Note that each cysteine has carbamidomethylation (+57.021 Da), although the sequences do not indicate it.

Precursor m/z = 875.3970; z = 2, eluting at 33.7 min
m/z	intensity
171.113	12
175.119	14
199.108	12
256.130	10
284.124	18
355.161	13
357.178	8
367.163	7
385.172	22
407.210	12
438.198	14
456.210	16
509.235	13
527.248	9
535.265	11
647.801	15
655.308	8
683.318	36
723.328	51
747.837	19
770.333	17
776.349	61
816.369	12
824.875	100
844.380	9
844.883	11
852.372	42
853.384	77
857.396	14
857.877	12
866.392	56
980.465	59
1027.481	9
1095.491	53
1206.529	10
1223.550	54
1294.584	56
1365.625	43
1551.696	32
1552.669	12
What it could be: {"TPGEAAQDKEGMQTMR": 0.99}
Mods: none
Formula: C69H116N22O27S2
Calculated mass: 1748.7822 Da
Mass error: -1.6 ppm
Explained intensity: 87%
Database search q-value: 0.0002
Source protein: Multimeric flavodoxin WrbA family protein (PBR_0834, D8E0K9)
Location: 159-174
Measured neutral mass: 1748.779 Da
Order not fixed by the main ion series: G11-M12, T14-M15
Fragment assignments:
175.119 y1
407.210 y3
535.265 y4
723.328 y6
852.372 y7
980.465 y8
1095.491 y9
1223.550 y10
1294.584 y11
647.801 y11^2
1365.625 y12
683.318 y12^2
747.837 y13^2
1551.696 y14
776.349 y14^2
824.875 y15^2
199.108 b2
256.130 b3
385.172 b4
456.210 b5
527.248 b6
655.308 b7
770.333 b8
1027.481 b10
1206.529 y10-NH3
816.369 y15-NH3^2
367.163 b4-H2O
438.198 b5-H2O
509.235 b6-H2O
171.113 a2
357.178 a4
866.392 precursor-H2O^2
284.124 internal PGE
355.161 internal PGEA

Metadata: The sample under study is from Segatella baroniae B14. Conditions of this sample: strain: B14; material: cells; medium: M2-B. The protein sample was treated with trypsin for digestion. For these measurements the instrument was Q Exactive HF and fragmentation was done by HCD.